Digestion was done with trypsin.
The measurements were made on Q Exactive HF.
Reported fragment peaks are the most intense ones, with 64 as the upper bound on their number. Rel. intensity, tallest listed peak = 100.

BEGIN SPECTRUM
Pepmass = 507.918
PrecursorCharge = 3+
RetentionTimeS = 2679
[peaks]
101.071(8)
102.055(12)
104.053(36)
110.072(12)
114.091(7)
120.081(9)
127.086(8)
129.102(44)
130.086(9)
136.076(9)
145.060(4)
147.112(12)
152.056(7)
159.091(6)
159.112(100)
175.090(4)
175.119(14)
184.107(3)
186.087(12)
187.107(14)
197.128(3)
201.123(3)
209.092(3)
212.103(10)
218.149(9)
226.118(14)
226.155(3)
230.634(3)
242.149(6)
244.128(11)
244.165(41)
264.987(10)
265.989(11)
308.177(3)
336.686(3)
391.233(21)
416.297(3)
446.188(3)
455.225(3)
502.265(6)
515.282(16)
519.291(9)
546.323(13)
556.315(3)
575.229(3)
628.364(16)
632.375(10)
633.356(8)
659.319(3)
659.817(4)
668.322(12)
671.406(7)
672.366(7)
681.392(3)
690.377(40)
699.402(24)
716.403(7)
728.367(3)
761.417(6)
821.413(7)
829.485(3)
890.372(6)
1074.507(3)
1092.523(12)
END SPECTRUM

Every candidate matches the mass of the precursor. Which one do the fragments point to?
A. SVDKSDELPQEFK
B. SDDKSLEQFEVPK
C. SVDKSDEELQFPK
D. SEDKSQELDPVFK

SVDKSDEELQFPK, option C. The b and y ions that match come to 5 for A, 3 for B, 10 for C and 2 for D.

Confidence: very strong, 99%
Peak assignments:
y1 147.112
y2 244.165
y3 391.233
y4 519.291
y5 632.375
y6 761.417
y9 1092.523
y11^2 668.322
b2 187.107
b8 890.372
y1-H2O 129.102
y1-NH3 130.086
y2-H2O 226.155
y4-NH3 502.265
y5-NH3^2 308.177
y9-H2O 1074.507
y11-H2O^2 659.319
y11-NH3^2 659.817
a2 159.112
int DKSD 446.188
immonium Q 101.071
immonium E 102.055
immonium F 120.081
Probable second peptide in the scan: KSEIGIAMGSGTAVAK (3+, m/z 507.27): y2 218.149, b5 515.282, y6 546.323, b6 628.364, y7 633.356, y8 690.377, b7 699.402, y9 821.413